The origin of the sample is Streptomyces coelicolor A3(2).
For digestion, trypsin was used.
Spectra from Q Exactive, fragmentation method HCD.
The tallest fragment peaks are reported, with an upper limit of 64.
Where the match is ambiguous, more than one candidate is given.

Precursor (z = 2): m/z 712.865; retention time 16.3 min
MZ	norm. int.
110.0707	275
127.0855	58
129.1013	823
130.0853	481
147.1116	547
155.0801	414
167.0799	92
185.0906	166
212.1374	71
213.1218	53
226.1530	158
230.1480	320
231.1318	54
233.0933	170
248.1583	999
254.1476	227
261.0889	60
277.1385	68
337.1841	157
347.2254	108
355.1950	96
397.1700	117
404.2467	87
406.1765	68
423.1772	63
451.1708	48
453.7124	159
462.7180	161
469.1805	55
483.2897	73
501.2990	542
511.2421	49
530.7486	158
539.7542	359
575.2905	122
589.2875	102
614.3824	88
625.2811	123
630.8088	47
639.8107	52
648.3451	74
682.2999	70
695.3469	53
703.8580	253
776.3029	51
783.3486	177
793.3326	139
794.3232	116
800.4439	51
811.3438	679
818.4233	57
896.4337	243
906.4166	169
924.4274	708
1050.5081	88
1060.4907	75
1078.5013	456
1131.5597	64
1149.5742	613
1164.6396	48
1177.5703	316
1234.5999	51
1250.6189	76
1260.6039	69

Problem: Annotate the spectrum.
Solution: {"y1": 147.1116, "y2": 248.1583, "y3": 347.2254, "y4": 404.2467, "y5": 501.2990, "y6": 614.3824, "y8": 800.4439, "y11": 1164.6396, "y12++": 648.3451, "b2": 261.0889, "b4": 469.1805, "b5": 625.2811, "b6": 682.2999, "b7": 811.3438, "b7++": 406.1765, "b8": 924.4274, "b8++": 462.7180, "b9++": 511.2421, "b10": 1078.5013, "b10++": 539.7542, "b11": 1177.5703, "b11++": 589.2875, "b12++": 639.8107, "y1-H2O": 129.1013, "y1-NH3": 130.0853, "y2-H2O": 230.1480, "y2-NH3": 231.1318, "y5-H2O": 483.2897, "b4-H2O": 451.1708, "b7-H2O": 793.3326, "b7-NH3": 794.3232, "b7-H2O++": 397.1700, "b8-H2O": 906.4166, "b8-H2O++": 453.7124, "b10-H2O": 1060.4907, "b10-H2O++": 530.7486, "b12-H2O": 1260.6039, "b12-H2O++": 630.8088, "a2": 233.0933, "a7": 783.3486, "a8": 896.4337, "a10": 1050.5081, "a11": 1149.5742, "p-H2O++": 703.8580, "internal PG-CO": 127.0855, "internal PG": 155.0801, "internal PGV": 254.1476, "internal PGVT": 355.1950, "H immonium": 110.0707}

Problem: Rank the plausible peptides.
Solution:
- EMAHRGELPGVTK (prob. 0.99)

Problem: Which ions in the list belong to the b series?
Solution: b2, b4, b5, b6, b7, b8, b9, b10, b11 and b12.

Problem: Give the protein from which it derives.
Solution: Small ribosomal subunit protein uS14B (rpsZ, P66417), residues 46 to 58.

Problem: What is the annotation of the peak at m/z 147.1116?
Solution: m/z 147.1116 is due to y1, that is, the last residue (K), charge 1+.